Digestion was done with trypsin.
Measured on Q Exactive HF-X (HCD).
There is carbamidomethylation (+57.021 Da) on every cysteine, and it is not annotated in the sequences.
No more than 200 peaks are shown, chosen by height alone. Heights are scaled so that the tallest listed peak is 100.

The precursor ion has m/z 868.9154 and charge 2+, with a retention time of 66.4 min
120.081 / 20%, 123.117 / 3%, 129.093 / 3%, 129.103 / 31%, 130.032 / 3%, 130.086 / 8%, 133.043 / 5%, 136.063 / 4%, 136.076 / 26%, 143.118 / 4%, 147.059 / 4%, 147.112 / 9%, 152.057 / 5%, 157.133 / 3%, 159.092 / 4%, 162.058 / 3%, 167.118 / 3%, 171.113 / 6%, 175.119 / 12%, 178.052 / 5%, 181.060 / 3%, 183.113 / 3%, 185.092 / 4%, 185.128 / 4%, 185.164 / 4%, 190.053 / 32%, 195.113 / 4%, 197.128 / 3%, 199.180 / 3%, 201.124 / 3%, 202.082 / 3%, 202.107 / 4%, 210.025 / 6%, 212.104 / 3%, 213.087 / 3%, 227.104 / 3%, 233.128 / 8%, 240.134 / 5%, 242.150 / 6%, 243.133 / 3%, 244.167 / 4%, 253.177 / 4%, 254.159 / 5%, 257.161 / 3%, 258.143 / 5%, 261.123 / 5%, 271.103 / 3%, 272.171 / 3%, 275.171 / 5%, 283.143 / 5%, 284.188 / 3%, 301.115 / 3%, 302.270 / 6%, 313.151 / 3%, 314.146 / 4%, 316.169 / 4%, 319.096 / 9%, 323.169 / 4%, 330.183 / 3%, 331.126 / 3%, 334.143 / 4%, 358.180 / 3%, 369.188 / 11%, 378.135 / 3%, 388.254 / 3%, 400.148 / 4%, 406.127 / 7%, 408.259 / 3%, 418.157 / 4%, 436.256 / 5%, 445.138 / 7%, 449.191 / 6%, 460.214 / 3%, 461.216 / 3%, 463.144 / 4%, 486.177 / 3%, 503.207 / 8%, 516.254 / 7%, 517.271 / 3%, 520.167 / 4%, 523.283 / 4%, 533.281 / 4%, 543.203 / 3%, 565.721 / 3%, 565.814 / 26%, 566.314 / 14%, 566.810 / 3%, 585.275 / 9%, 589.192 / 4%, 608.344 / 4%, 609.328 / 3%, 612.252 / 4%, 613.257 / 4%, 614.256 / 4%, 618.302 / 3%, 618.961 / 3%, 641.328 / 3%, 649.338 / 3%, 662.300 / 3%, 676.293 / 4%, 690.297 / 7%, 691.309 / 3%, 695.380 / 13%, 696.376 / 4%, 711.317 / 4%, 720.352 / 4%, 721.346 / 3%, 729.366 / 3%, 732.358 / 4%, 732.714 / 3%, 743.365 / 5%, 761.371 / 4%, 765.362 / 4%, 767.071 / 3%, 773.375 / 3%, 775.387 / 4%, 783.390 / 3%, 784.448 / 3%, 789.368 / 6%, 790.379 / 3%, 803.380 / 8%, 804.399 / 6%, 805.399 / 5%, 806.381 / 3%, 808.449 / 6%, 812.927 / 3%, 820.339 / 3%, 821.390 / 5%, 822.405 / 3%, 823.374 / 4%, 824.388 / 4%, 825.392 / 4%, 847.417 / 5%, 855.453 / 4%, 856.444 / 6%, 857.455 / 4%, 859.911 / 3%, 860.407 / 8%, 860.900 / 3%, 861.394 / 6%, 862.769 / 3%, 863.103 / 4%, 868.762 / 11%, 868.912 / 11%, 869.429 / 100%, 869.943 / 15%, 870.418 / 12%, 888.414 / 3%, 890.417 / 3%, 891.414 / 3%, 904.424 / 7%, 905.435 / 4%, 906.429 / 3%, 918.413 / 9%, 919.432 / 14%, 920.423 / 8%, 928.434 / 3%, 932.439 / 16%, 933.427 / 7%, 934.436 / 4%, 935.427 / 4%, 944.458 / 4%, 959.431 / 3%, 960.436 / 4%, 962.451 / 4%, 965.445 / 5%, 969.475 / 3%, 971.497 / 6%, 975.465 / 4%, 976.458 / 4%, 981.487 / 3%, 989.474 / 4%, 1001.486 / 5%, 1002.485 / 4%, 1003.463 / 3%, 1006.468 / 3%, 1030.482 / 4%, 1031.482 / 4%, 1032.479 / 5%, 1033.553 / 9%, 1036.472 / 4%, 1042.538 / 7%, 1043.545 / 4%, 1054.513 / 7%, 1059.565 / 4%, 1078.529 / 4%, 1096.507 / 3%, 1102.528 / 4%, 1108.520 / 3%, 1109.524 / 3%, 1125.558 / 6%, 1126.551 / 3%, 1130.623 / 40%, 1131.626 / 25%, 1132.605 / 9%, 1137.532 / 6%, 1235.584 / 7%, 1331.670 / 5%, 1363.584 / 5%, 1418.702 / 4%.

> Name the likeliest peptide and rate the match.
1. (ac)-M(ox)ESGGSPPQISGYLQK, confident

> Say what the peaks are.
y1 +K 147.112, y2 +Q 275.171, y3 +L 388.254, y5 +GY 608.344, y6 +S 695.380, y7 +I 808.449, y9 +PQ 1033.553, y10 +P 1130.623, y10 2+ 565.814, y11 2+ +S 609.328, y13 +GG 1331.670, y14 +S 1418.702, b1 +(ac)-M(ox) 190.053, b2 +E 319.096, b3 +S 406.127, b4 +G 463.144, b5 +G 520.167, y1-H2O 129.103, y1-NH3 130.086, y2-H2O 257.161, y2-NH3 258.143, b4-H2O 445.138, b6-CH4SO 543.203, b6-H2O 589.192, a1 162.058, a3 378.135, prec-H2O 2+ 859.911, prec-NH3 2+ 860.407, prec 2+ 868.912, int. SGG 202.082, int. PPQ 323.169, int. ESGG 331.126, int. PPQI 436.256, int. PPQIS 523.283, immonium Y 136.076, y10 2+ isotope 566.314, y10 2+ 2nd isotope 566.810, y10 isotope 1131.626

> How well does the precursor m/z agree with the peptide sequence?
Theoretical m/z 868.9116; mass error +4.3 ppm.

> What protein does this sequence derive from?
PH domain-containing protein (Esi_0058_0020, D7G4R3), residues 1 to 16.

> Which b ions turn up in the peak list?
b1, b2, b3, b4 and b5.

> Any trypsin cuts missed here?
No.